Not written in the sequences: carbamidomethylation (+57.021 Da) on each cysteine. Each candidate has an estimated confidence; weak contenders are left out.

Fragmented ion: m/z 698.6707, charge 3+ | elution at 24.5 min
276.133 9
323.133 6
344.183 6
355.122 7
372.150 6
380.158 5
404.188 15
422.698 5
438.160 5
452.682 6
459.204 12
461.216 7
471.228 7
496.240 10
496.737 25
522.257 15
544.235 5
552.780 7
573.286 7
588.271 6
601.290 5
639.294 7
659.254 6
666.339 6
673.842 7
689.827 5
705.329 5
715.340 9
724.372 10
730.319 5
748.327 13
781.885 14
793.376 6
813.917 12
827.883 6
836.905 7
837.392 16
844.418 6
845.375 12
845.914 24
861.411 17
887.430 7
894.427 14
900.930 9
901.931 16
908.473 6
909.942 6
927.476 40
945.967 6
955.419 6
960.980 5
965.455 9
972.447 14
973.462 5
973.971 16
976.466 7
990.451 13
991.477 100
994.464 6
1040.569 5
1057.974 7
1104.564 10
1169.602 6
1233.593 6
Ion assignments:
| m/z | ion |
|---|---|
| 276.13 | b3 |
| 344.18 | int TIE |
| 372.15 | int QQD |
| 404.19 | b4 |
| 496.24 | y8^2 |
| 522.26 | y4 |
| 552.78 | y9^2 |
| 573.29 | y5-CH4SO |
| 673.84 | y11^2 |
| 724.37 | y12^2 |
| 730.32 | b7-H2O |
| 748.33 | b7 |
| 781.89 | y13^2 |
| 813.92 | y14-CH4SO^2 |
| 836.91 | y14-H2O^2 |
| 837.39 | y14-NH3^2 |
| 845.91 | y14^2 |
| 861.41 | b8 |
| 894.43 | y7 |
| 900.93 | y15-H2O^2 |
| 909.94 | y15^2 |
| 927.48 | y8-CH4SO |
| 965.46 | b17-H2O^2 |
| 972.45 | b9-H2O |
| 973.46 | y8-H2O |
| 973.97 | y17^2 |
| 990.45 | b9 |
| 991.48 | y8 |
| 1104.56 | y9 |
| 1169.60 | y10-CH4SO |
| 1233.59 | y10 |
Call: FGAQQDTIEIPEKDLM(+15.99)DK
Conf.: 0.99
Other candidates: none close
PTMs: oxidation on M16; Theoretical neutral mass: 2092.9987 Da; Explained intensity: 65%; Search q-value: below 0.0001; Source protein: DNA replication licensing factor MCM2 (Mcm2, P97310); Organism: Mus musculus; Residues whose order the peaks leave open: G2-A3, E12-D14, L15-K18

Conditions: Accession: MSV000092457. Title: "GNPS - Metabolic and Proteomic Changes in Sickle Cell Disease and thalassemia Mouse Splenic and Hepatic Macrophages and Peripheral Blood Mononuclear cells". The sample originates from Mus musculus. Sample details: material: spleen macrophages; health: beta-thalassemia; genotype: Hbbth3/+ (heterozygous beta1/beta2 globin deletion). Digestion: trypsin. Run on timsTOF Pro 2.